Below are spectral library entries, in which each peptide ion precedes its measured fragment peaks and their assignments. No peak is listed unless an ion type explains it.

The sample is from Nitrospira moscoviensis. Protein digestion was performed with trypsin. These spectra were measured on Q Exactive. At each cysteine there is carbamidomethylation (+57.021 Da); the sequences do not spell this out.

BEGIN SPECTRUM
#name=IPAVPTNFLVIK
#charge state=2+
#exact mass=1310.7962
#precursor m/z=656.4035
Ion m/z  height  Ion
120.080  0.33  F immonium
129.102  0.31  y1-H2O
130.086  0.14  y1-NH3
147.112  0.26  y1
183.148  0.37  a2
211.143  0.50  b2
260.196  0.15  y2
268.164  0.77  int PAV
282.180  0.73  b3
295.140  0.13  int PTN-H2O
313.149  0.17  int PTN
353.252  0.29  a4
359.265  0.11  y3
375.202  0.08  int NFL
381.247  0.18  b4
460.217  0.31  int PTNF
466.281  0.20  y8^2
472.347  0.08  y4
573.299  0.28  int PTNFL
672.367  0.39  int PTNFLV
733.455  0.11  y6
834.502  0.08  y7
931.557  1.00  y8
END SPECTRUM
Reliability: firm

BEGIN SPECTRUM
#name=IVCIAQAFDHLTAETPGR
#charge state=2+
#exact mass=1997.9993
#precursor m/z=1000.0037
Ion m/z  height  Ion
185.164  0.26  a2
213.158  0.28  b2
246.125  0.44  int CI-CO
274.121  0.20  int CI
329.192  0.55  y3
345.158  0.18  int CIA
373.189  1.00  b3
430.238  0.45  y4
559.285  0.15  y5
713.339  0.18  y13-NH3^2
731.365  0.43  y7
844.453  0.20  y8
981.506  0.69  y9
1096.530  0.42  y10
1243.600  0.46  y11
1314.632  0.40  y12
1425.682  0.28  y13-NH3
1513.713  0.60  y14
END SPECTRUM
Reliability: firm

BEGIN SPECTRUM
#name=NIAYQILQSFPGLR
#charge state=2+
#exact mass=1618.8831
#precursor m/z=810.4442
Ion m/z  height  Ion
112.086  0.05  R-NH3 immonium
120.080  0.18  F immonium
127.085  0.06  int PG-CO
136.075  0.32  Y immonium
143.117  0.05  int GL-CO
155.081  0.18  int PG
158.091  0.04  y1-NH3
171.111  0.04  int GL
175.118  0.39  y1
200.138  1.00  a2
207.111  0.13  int AY-CO
211.107  0.08  b2-NH3
214.154  0.04  int QI-CO
228.133  0.98  b2
235.106  0.10  int AY
242.148  0.09  int QI
268.164  0.08  int PGL
271.175  0.06  a3
281.159  0.09  b3-H2O
282.144  0.09  b3-NH3
288.202  0.06  y2
292.127  0.19  int YQ
299.170  0.64  b3
328.199  0.03  y3-NH3
345.224  0.07  y3
355.234  0.04  int QIL
363.165  0.20  int AYQ
405.211  0.05  int YQI
425.249  0.23  y4-NH3
442.275  0.64  y4
462.234  0.08  b4
476.248  0.10  int IAYQ
589.342  0.22  y5
590.287  0.03  b5
658.366  0.04  y6-H2O
676.373  0.31  y6
703.371  0.05  b6
786.423  0.04  y7-H2O
804.432  0.39  y7
917.515  0.66  y8
1030.599  0.47  y9
1140.648  0.03  y10-H2O
1141.627  0.10  y10-NH3
1158.659  0.33  y10
1304.692  0.04  y11-NH3
1321.717  0.33  y11
1392.764  0.33  y12
END SPECTRUM
Reliability: firm

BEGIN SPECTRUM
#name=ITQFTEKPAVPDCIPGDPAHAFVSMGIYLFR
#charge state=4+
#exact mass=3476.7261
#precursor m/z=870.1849
Ion m/z  height  Ion
248.138  0.05  int QF-CO
268.165  0.17  int PAV
270.106  0.22  int PGD
276.065  0.05  int DC
276.134  0.08  int QF
306.155  0.16  int PAH
322.186  0.07  y2
325.186  0.23  b3-H2O
343.195  0.10  b3
373.116  0.74  int PDC
383.191  0.05  int AVPD
396.259  0.20  int KPAV
435.268  0.07  y3
438.196  0.11  int PGDPA
486.198  0.19  int PDCI
490.264  0.06  b4
524.256  0.10  int PAHAF
575.253  0.22  int PGDPAH
598.335  0.17  y4
623.328  0.07  int PAHAFV
702.338  0.09  b6-H2O
711.420  0.05  y5
720.360  0.07  b6
720.872  0.13  y12^2
721.371  0.14  y12^2 M+1
768.442  0.25  y6
804.916  0.37  y14^2
890.946  0.08  y16^2
899.477  0.12  y7
939.467  1.00  y17^2
986.507  0.47  y8
1085.573  0.30  y9
1098.570  0.05  b10-NH3
1115.603  0.34  b10
1133.539  0.04  y20^2
1182.066  0.15  y21^2
1232.643  0.55  y10
1303.679  0.58  y11
1315.643  0.05  y24^2
1440.738  0.18  y12
1511.774  0.05  y13
1608.825  0.23  y14
1609.828  0.30  y14 M+1
1877.933  0.20  y17
END SPECTRUM
Reliability: firm

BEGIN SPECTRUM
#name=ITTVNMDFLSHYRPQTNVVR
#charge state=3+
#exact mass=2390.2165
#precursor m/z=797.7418
Ion m/z  height  Ion
173.127  0.34  int TV-CO
175.118  0.40  y1
187.143  0.21  a2
197.127  0.46  b2-H2O
201.122  0.16  int TV
215.138  0.22  b2
298.175  0.51  b3-H2O
678.859  0.28  y11^2
735.396  0.18  y12^2
808.931  0.65  y13^2
813.451  0.22  y7
866.454  0.41  y14^2
931.966  0.31  y15^2
988.985  1.00  y16^2
1030.011  0.21  y17-NH3^2
1038.513  0.30  y17^2
1039.023  0.47  y17^2 M+1
1089.049  0.49  y18^2
END SPECTRUM
Reliability: firm